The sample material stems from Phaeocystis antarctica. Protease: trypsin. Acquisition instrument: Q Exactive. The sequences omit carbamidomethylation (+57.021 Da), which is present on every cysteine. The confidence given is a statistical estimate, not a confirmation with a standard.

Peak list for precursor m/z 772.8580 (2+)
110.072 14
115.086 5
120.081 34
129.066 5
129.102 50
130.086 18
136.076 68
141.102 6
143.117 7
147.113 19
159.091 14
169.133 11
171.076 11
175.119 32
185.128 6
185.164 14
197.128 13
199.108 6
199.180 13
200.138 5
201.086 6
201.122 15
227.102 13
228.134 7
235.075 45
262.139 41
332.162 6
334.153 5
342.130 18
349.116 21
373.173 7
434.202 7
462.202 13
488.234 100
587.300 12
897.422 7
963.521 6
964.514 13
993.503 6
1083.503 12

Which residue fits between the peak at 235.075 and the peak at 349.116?
That is a gap of 114.041, so it matches asparagine (N) (residue mass 114.043).

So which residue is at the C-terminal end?
K = lysine.

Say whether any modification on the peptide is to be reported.
Yes, specifically oxidation on M1.

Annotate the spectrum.
* 147.113 = y1 +K
* 262.139 = y2 +D
* 488.234 = y4 +PE
* 587.300 = y5 +V
* 897.422 = y7 +FY
* 1083.503 = y8 +W
* 235.075 = b2 +M[+15.9949]S
* 349.116 = b3 +N
* 462.202 = b4 +I
* 129.102 = y1-H2O
* 130.086 = y1-NH3
* 373.173 = y3-H2O
* 171.076 = b2-CH4SO
* 169.133 = internal VP-CO
* 197.128 = internal VP
* 199.108 = internal PE-CO
* 200.138 = internal NI-CO
* 227.102 = internal PE
* 228.134 = internal NI
* 334.153 = internal WF
* 342.130 = internal PED
* 120.081 = imm(F)
* 136.076 = imm(Y)
* 159.091 = imm(W)

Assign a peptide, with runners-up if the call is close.
- M[+15.9949]SNIWFYVPEDK, probability 99%

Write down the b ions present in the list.
b2, b3 and b4.

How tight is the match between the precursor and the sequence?
theoretical_mz=772.8581; error=-0.2 ppm.

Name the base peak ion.
At m/z 488.234 the ion is y4, which denotes the last 4 residues (PEDK), charge 1+.

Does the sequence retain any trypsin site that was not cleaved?
Missed cleavages: none.